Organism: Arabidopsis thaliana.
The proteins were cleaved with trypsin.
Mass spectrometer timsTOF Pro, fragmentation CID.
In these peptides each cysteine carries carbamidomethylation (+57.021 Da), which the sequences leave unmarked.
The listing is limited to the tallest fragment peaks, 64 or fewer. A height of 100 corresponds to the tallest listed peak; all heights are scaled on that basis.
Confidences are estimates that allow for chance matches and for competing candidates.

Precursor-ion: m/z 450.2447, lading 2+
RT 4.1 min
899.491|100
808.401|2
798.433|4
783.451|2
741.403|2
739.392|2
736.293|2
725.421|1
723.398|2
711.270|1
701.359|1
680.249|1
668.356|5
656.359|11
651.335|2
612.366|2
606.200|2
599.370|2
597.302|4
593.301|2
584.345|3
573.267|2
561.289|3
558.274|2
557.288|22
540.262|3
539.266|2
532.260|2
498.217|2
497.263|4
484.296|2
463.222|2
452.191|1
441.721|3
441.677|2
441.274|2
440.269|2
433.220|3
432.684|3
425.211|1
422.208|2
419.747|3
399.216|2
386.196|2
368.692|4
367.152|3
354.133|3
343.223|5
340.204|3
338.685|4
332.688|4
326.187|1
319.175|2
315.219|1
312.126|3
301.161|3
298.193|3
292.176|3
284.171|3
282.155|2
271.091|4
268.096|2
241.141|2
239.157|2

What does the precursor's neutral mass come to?
Subtract 1.00728 from the m/z and multiply the result by 2: 898.475 Da.

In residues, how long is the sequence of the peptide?
9 residues long.

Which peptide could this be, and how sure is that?
1. SRVPGNGGR, 98%

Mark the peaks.
557.288  y6+
656.359  y7+
440.269  b4+
668.356  b7+
540.262  y6-NH3+
326.187  b3-NH3+
315.219  a3+

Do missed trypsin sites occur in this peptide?
Yes, 1: after R2.